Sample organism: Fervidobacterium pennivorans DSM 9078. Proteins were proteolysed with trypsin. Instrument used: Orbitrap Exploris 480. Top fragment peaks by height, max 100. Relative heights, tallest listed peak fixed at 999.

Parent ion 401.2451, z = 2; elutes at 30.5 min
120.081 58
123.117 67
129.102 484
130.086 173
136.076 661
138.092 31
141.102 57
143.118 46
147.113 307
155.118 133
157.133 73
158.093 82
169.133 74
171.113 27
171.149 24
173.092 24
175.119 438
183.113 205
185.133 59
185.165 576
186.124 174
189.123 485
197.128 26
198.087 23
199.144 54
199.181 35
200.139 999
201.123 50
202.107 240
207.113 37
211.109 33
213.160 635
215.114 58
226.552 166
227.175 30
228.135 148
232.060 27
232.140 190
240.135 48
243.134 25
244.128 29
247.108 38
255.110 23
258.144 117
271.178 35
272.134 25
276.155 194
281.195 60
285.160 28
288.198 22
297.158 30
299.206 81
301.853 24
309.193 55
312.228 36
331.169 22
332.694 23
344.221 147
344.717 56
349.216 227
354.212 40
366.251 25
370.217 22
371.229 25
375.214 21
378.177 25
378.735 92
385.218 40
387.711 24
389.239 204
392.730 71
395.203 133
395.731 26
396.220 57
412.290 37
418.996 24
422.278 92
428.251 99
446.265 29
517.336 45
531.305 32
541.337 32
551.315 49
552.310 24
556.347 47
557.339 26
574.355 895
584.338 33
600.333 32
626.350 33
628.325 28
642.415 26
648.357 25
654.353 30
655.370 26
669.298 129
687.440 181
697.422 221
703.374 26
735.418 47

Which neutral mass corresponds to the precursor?
The m/z less the proton mass (1.00728), all multiplied by 2, is 800.476 Da.

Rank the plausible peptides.
NLGKIEK (99%)

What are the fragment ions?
{"129.102": "y1-H2O", "130.086": "y1-NH3", "147.113": "y1", "200.139": "a2", "211.109": "b2-NH3", "228.135": "b2", "258.144": "y2-H2O", "276.155": "y2", "285.160": "b3", "299.206": "internal LGK", "344.221": "y6^2+", "371.229": "y3-H2O", "389.239": "y3", "392.730": "precursor-NH3^2+", "396.220": "b4-NH3", "412.290": "internal LGKI", "428.251": "internal GKIE", "517.336": "y4", "556.347": "y5-H2O", "574.355": "y5", "655.370": "b6", "687.440": "y6"}

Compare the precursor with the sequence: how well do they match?
+0.1 ppm, based on a calculated m/z of 401.2451.

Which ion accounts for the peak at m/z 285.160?
The peak at m/z 285.160 is b3: the first 3 residues (NLG), charge 1+.

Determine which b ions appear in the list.
b2, b3 and b6.